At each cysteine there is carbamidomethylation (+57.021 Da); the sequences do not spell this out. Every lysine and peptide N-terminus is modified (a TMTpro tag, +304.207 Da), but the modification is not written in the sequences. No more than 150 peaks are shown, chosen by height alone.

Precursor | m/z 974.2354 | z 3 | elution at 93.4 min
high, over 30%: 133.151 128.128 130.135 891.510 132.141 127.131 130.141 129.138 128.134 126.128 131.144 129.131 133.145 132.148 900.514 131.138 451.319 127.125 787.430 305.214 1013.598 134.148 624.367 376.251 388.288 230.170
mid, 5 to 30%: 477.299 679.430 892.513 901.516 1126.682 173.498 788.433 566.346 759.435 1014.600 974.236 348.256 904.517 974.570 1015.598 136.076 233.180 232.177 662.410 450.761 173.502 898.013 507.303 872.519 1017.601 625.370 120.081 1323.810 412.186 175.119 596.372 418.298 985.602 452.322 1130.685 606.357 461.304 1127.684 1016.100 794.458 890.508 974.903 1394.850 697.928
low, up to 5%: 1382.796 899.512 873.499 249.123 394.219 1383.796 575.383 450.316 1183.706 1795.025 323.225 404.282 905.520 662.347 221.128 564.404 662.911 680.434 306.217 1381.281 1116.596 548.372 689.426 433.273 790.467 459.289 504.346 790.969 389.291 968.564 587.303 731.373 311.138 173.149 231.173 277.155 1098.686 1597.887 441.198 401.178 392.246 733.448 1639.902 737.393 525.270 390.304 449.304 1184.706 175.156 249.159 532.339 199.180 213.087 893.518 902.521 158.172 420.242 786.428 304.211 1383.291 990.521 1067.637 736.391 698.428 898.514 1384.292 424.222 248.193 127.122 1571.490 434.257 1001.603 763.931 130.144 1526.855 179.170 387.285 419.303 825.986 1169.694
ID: ATFYLLIGSANAAKPDLDK
How sure: 99%
Modifications: only the fixed ones
Formula: C116[13C]21H221N25[15N]6O37
Species: Rattus norvegicus
Observed mass: 2919.684 Da
Residues the ladder does not order: none
Ion assignments: 451.319 [y1] | 566.346 [y2] | 679.430 [y3] | 794.458 [y4] | 891.510 [y5] | 1323.810 [y6] | 662.410 [y6(2+)] | 1394.850 [y7] | 697.928 [y7(2+)] | 733.448 [y8(2+)] | 790.467 [y9(2+)] | 825.986 [y10(2+)] | 1795.025 [y12] | 898.013 [y12(2+)] | 1067.637 [y15(2+)] | 376.251 [b1] | 477.299 [b2] | 624.367 [b3] | 787.430 [b4] | 900.514 [b5] | 1013.598 [b6] | 1126.682 [b7] | 1183.706 [b8] | 1526.855 [b12] | 1597.887 [b13] | 873.499 [y5-H2O] | 459.289 [b2-H2O] | 606.357 [b3-H2O] | 348.256 [a1] | 449.304 [a2] | 596.372 [a3] | 759.435 [a4] | 872.519 [a5] | 985.602 [a6] | 1098.686 [a7] | 968.564 [p-NH3(3+)] | 974.236 [p(3+)] | 213.087 [int PD] | 221.128 [int TF-CO] | 249.123 [int TF] | 249.159 [int YL-CO] | 277.155 [int YL] | 311.138 [int FY] | 412.186 [int TFY] | 424.222 [int FYL] | 441.198 [int PDLD] | 504.346 [int AK] | 525.270 [int TFYL] | 575.383 [int AAK] | 689.426 [int NAAK] | 120.081 [imm. F] | 136.076 [imm. Y] | 305.214 [intact tag] | 126.128 [tag reporter] | 127.122 [tag reporter] | 127.125 [tag reporter] | 127.131 [tag reporter] | 128.128 [tag reporter] | 128.134 [tag reporter] | 129.131 [tag reporter] | 129.138 [tag reporter] | 130.135 [tag reporter] | 130.141 [tag reporter] | 130.144 [tag reporter] | 131.138 [tag reporter] | 131.144 [tag reporter] | 132.141 [tag reporter] | 132.148 [tag reporter] | 133.145 [tag reporter] | 133.151 [tag reporter] | 134.148 [tag reporter] | 306.217 [intact tag isotope] | 452.322 [y1 isotope] | 625.370 [b3 isotope] | 662.911 [y6(2+) isotope] | 680.434 [y3 isotope] | 698.428 [y7(2+) isotope] | 788.433 [b4 isotope] | 790.969 [y9(2+) isotope] | 892.513 [y5 isotope] | 893.518 [y5 2nd isotope] | 898.514 [y12(2+) isotope] | 901.516 [b5 isotope] | 902.521 [b5 2nd isotope] | 974.570 [p(3+) isotope] | 974.903 [p(3+) 2nd isotope] | 1014.600 [b6 isotope] | 1015.598 [b6 2nd isotope] | 1127.684 [b7 isotope] | 1184.706 [b8 isotope]

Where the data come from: Material from Rattus norvegicus was analysed. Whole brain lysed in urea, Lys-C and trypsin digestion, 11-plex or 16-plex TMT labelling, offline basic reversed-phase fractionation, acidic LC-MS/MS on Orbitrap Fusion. Sample conditions: material: whole brain. Proteins were proteolysed with trypsin. Instrument used: Orbitrap Fusion. Fragmentation used: HCD.